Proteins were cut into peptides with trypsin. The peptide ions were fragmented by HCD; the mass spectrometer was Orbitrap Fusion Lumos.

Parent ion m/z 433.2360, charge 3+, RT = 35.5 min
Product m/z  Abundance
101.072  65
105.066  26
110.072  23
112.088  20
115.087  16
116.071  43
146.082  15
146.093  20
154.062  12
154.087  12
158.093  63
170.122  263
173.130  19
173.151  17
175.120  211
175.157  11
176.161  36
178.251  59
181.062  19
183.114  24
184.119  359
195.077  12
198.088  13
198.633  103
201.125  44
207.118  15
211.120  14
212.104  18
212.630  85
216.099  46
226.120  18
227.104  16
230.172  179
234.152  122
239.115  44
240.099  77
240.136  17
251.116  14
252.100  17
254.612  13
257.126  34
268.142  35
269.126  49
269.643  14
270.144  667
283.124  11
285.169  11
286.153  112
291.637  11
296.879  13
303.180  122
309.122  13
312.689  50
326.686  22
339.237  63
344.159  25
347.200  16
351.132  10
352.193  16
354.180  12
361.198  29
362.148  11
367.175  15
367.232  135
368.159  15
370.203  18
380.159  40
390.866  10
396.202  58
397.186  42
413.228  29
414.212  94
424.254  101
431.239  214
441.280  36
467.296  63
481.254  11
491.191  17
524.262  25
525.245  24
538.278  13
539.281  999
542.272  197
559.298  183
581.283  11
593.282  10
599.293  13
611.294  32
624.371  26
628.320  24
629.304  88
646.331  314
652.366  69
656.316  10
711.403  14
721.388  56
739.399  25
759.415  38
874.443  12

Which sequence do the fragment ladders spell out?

Since the precursor at m/z 433.2360 has charge 3+, its neutral mass is 1296.686 Da.

From a start of water plus a proton (19.018), the y ions read from the C-terminal end:
y1 175.120: +156.102 = R
y2 303.180: +128.060 = Q
y3 431.239: +128.059 = Q
y4 559.298: +128.059 = Q
y5 646.331: +87.033 = S
y6 759.415: +113.084 = L/I
y7 874.443: +115.028 = D
Gap between the last y ion and the whole peptide (MH+): 423.25 = a mass that would fit G + H, or P + P, after taking off the terminal +229.16

The b-ion series, read from the N-terminus, with a start of 1.007 (one proton):
b1 367.232: +366.225 = H with the terminal +229.16
b2 424.254: +57.022 = G
b3 539.281: +115.027 = D
b4 652.366: +113.085 = L/I
b5 739.399: +87.033 = S

It matches (tmt)-HGDLSQQQR, which is 1296.674 Da by calculation. Telling L from I takes more than these masses.

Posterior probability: 99%
Interpreted peaks:
mz,ion
101.072,imm. Q
110.072,imm. H
112.088,imm. R-NH3
158.093,y1-NH3
173.130,internal-LS-CO
175.120,y1
183.114,internal-LS-H2O
184.119,b1++
198.088,internal-SQ-H2O
201.125,internal-LS
212.630,b2++
216.099,internal-SQ
230.172,cleaved tag
257.126,internal-QQ
270.144,b3++
285.169,y2-H2O
286.153,y2-NH3
303.180,y2
326.686,b4++
339.237,a1
344.159,internal-SQQ
361.198,b5-H2O++
367.232,b1
370.203,b5++
413.228,y3-H2O
414.212,y3-NH3
424.254,b2
431.239,y3
539.281,b3
542.272,y4-NH3
559.298,y4
624.371,a4
628.320,y5-H2O
629.304,y5-NH3
646.331,y5
652.366,b4
711.403,a5
721.388,b5-H2O
739.399,b5
759.415,y6
874.443,y7